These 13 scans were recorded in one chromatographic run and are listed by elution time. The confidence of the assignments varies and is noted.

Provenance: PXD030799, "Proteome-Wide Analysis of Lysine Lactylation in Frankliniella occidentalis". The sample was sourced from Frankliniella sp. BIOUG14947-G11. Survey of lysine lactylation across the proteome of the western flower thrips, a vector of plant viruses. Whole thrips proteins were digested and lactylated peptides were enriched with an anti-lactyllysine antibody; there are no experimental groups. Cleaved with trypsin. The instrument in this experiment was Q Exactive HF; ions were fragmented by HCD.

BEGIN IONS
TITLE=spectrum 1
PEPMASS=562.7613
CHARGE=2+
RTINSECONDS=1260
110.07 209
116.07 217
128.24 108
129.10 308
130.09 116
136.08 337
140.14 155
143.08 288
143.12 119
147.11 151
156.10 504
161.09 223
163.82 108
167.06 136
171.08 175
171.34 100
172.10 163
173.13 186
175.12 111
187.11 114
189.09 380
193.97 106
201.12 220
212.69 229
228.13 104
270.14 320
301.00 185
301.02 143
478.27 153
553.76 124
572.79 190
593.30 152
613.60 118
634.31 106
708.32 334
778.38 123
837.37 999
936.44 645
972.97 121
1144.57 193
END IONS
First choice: STVEDDK[Lactyl]MK
ID confidence: 90%
Elemental formula: C45H77N11O20S; Monoisotopic mass: 1123.5067 Da; Bonds covered: 6 of 8; Order not shown by the fragments: S1-T2, K7-M8
Assigned peaks: y1 147.11 | y3 478.27 | y4 593.30 | y5 708.32 | y6 837.37 | y7 936.44 | b2 189.09 | y1-H2O 129.10 | y1-NH3 130.09 | b2-H2O 171.08 | b3-H2O 270.14 | a2 161.09 | precursor-H2O^2 553.76 | int. TV-CO 173.13 | int. TV 201.12

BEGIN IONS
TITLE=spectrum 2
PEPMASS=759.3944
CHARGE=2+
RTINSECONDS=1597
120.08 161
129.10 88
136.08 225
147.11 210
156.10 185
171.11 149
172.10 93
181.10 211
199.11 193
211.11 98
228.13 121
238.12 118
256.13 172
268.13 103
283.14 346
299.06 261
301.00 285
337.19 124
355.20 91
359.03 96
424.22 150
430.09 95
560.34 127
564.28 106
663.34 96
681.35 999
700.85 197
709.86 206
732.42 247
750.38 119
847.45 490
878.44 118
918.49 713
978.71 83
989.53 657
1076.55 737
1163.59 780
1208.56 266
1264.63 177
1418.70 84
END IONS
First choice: VGPTSSAADTANK[Lactyl]VK
ID confidence: 90%
Elemental formula: C63H108N18O25; Monoisotopic mass: 1516.7733 Da; Bonds covered: 11 of 14; Order not shown by the fragments: T10-A11, N12-V14
Assigned peaks: y1 147.11 | y4 560.34 | y6 732.42 | y7 847.45 | y8 918.49 | y9 989.53 | y10 1076.55 | y11 1163.59 | y12 1264.63 | y13^2 681.35 | y14 1418.70 | y14^2 709.86 | b4 355.20 | y14-H2O^2 700.85 | b4-H2O 337.19 | b5-H2O 424.22 | a2 129.10 | precursor-H2O^2 750.38 | int. PT-CO 171.11 | int. PT-H2O 181.10 | int. PT 199.11 | int. GPT-H2O 238.12 | int. GPT 256.13

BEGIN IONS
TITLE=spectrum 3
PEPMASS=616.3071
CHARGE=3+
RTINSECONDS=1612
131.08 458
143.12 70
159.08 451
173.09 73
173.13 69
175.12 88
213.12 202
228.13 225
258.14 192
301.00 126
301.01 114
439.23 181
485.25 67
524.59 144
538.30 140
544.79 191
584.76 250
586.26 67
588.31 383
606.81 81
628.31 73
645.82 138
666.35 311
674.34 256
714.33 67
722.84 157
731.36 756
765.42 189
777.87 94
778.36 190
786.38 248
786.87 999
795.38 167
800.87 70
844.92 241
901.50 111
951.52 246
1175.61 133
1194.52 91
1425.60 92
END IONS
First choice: SAVQNGDSHK[Carboxymethyl]VQVYTR
ID confidence: 75%
Lower-ranked matches: something unlisted (prob. 25%)
Assigned peaks: y1 175.12 | y3 439.23 | y4 538.30 | y5 666.35 | y6 765.42 | y7 951.52 | y8^2 544.79 | y9 1175.61 | y9^2 588.31 | y10^2 645.82 | y11^2 674.34 | y12^2 731.36 | y13^2 795.38 | y14^2 844.92 | b2 159.08 | b3 258.14 | b14^2 786.38 | y12-NH3^2 722.84 | y13-NH3^2 786.87 | a2 131.08 | int. VQ 228.13

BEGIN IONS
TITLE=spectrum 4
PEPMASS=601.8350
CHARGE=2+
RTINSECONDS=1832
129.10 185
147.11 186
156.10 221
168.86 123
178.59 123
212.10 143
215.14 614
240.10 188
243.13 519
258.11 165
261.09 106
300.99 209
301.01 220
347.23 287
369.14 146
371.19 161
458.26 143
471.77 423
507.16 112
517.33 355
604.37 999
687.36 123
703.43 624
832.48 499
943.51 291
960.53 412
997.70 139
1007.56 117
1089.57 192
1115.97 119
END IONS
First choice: LEQEVSGLK[Lactyl]K
ID confidence: 75%
Lower-ranked matches: something unlisted (prob. 25%)
Assigned peaks: y1 147.11 | y2 347.23 | y4 517.33 | y5 604.37 | y6 703.43 | y7 832.48 | y8 960.53 | y9 1089.57 | b2 243.13 | b3 371.19 | y1-H2O 129.10 | y8-NH3 943.51 | y8-H2O^2 471.77 | a2 215.14 | int. EQ-H2O 240.10 | int. EQ 258.11 | int. SGLK[Lactyl] 458.26

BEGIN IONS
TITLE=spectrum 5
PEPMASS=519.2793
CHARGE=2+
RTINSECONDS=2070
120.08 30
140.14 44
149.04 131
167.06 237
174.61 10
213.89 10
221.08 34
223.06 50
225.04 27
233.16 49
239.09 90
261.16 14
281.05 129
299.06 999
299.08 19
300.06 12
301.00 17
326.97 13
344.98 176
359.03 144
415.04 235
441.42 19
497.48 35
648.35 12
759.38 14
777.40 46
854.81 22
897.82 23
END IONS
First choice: FLESVK[Lactyl]DK
ID confidence: 20%
Lower-ranked matches: FLESVKDK[Lactyl] (prob. 15%); something unlisted (prob. 65%)
The site of the modification is ambiguous.
Assigned peaks, taking the likeliest candidate: y5 648.35 | y6 777.40 | b2 261.16 | b6-NH3 759.38 | a2 233.16 | imm F 120.08

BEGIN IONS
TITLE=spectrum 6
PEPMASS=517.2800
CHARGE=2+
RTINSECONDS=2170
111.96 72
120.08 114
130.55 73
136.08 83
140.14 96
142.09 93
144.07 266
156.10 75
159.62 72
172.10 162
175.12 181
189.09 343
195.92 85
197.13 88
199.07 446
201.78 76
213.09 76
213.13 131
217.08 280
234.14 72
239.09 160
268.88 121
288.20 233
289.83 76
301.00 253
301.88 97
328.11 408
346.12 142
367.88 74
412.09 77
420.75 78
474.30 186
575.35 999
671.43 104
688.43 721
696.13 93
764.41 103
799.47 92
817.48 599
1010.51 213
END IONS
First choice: DTELTK[Carboxymethyl]LR
ID confidence: 75%
Lower-ranked matches: something unlisted (prob. 25%)
Assigned peaks: y1 175.12 | y2 288.20 | y3 474.30 | y4 575.35 | y5 688.43 | y6 817.48 | b2 217.08 | b3 346.12 | y6-H2O 799.47 | b2-H2O 199.07 | b3-H2O 328.11 | a2 189.09

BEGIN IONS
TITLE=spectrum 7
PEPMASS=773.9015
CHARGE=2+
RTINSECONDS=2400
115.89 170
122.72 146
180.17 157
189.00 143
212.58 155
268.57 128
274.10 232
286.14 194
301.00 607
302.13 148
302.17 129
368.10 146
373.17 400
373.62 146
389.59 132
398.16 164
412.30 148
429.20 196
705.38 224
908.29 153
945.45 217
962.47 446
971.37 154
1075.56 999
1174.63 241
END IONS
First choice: VSDAVLQEAEK[Lactyl]SAK
ID confidence: 25%
Lower-ranked matches: VSDAVLQEAEKSAK[Lactyl] (prob. 15%); something unlisted (prob. 60%)
The site of the modification is ambiguous.
Assigned peaks, taking the likeliest candidate: y6 705.38 | y8 962.47 | y9 1075.56 | y10 1174.63 | b3 302.13 | b4 373.17 | y8-NH3 945.45 | int. SDA 274.10 | int. DAV 286.14

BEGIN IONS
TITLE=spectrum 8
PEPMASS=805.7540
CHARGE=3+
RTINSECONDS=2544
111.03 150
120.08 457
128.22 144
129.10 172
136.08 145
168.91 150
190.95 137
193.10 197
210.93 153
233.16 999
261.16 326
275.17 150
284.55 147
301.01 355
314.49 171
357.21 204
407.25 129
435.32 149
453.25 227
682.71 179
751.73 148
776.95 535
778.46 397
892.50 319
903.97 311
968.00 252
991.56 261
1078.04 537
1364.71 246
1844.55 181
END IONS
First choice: FIGYQGSNIAASSQVNPVHAVQK
ID confidence: 90%
Elemental formula: C107H167N31O33; Monoisotopic mass: 2414.2343 Da; Bonds covered: 8 of 22; Order not shown by the fragments: F1-I2, G3-Y4, G6-A10, A11-Q14, P17-V21, Q22-K23
Assigned peaks: y2 275.17 | y7 778.46 | y8 892.50 | y9 991.56 | y13 1364.71 | y18^2 903.97 | y19^2 968.00 | y21^2 1078.04 | b2 261.16 | y1-H2O 129.10 | y3-NH3 357.21 | a2 233.16 | imm F 120.08 | imm Y 136.08

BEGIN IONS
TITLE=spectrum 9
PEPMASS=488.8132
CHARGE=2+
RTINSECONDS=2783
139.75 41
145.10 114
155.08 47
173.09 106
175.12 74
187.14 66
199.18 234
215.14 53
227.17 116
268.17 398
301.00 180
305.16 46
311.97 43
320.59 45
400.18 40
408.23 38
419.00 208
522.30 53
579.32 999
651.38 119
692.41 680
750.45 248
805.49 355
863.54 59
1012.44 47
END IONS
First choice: LLVK[Lactyl]LYR
ID confidence: 85%
Lower-ranked matches: something unlisted (prob. 15%)
Elemental formula: C47H81N11O11; Monoisotopic mass: 975.6117 Da; Bonds covered: 4 of 6; Order not shown by the fragments: K4-Y6
Assigned peaks: y1 175.12 | y4 651.38 | y5 750.45 | y6 863.54 | b2 227.17 | a2 199.18

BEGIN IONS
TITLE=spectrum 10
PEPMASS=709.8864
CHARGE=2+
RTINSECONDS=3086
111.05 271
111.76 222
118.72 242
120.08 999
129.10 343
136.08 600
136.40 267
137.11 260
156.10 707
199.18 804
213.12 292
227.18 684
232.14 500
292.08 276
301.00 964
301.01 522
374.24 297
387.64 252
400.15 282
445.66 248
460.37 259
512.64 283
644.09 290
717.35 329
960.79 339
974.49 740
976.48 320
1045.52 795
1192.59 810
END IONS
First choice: LIFAGK[Lactyl]QLEDGR
ID confidence: 40%
Lower-ranked matches: something unlisted (prob. 60%)
Assigned peaks: y2 232.14 | y6 717.35 | y8 974.49 | y9 1045.52 | y10 1192.59 | b2 227.18 | b3 374.24 | a2 199.18 | imm F 120.08

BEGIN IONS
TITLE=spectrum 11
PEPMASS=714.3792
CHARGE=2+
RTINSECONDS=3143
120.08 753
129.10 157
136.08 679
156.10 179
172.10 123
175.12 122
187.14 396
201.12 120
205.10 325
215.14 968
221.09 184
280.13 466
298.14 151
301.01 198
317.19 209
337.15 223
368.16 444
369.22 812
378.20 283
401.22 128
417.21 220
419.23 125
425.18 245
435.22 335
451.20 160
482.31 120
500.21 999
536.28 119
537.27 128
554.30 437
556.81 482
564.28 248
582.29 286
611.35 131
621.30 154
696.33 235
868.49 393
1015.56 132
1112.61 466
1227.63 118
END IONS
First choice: LSDPFGK[Lactyl]ELPPR
ID confidence: 90%
Elemental formula: C65H102N16O20; Monoisotopic mass: 1426.7456 Da; Bonds covered: 8 of 11; Order not shown by the fragments: L1-S2, G6-K7
Assigned peaks: y1 175.12 | y3 369.22 | y4 482.31 | y5 611.35 | y7 868.49 | y8 1015.56 | y9 1112.61 | y9^2 556.81 | y10 1227.63 | b2 201.12 | b3-H2O 298.14 | imm F 120.08

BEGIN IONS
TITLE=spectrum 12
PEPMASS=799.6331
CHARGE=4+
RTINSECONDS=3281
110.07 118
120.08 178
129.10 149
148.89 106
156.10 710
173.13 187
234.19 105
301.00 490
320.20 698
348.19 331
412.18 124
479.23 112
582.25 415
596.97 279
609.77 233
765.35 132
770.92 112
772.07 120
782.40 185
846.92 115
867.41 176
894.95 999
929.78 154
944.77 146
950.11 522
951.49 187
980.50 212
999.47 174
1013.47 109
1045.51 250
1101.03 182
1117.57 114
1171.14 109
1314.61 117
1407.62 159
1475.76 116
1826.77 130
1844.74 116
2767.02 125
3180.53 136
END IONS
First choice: K[Lactyl]FMSM[Oxidation]HQQGMLPQGEIFHLYNDSQLK
ID confidence: 40%
Lower-ranked matches: something unlisted (prob. 60%)
Assigned peaks: y7 867.41 | y8 980.50 | y9 1117.57 | y13^2 782.40 | y15^2 894.95 | y15^3 596.97 | y16^2 951.49 | y18^2 1045.51 | y24^3 950.11 | b2 348.19 | b3 479.23 | b9^2 582.25 | b11 1407.62 | y1-H2O 129.10 | y19-NH3^2 1101.03 | a1 173.13 | a2 320.20 | int. PQGE 412.18 | imm H 110.07 | imm F 120.08

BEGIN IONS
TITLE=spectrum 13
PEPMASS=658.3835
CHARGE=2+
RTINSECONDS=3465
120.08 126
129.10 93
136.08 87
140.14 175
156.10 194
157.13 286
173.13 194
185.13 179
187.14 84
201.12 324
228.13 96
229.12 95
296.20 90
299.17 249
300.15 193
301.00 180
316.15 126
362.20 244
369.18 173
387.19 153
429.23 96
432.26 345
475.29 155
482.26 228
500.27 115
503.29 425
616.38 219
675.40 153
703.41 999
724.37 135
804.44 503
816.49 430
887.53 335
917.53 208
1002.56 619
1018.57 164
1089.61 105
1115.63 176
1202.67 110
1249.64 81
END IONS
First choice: LSIDALSLAGK[Lactyl]R
ID confidence: 90%
Elemental formula: C57H102N16O19; Monoisotopic mass: 1314.7507 Da; Bonds covered: 9 of 11; Order not shown by the fragments: G10-R12
Assigned peaks: y3 432.26 | y4 503.29 | y5 616.38 | y6 703.41 | y7 816.49 | y8 887.53 | y9 1002.56 | y10 1115.63 | y11 1202.67 | b2 201.12 | b4 429.23 | b5 500.27 | b3-H2O 296.20 | b5-H2O 482.26 | a2 173.13 | int. AL-CO 157.13 | int. AL 185.13 | int. ID 229.12 | int. IDA 300.15 | int. SID 316.15 | int. SIDA 387.19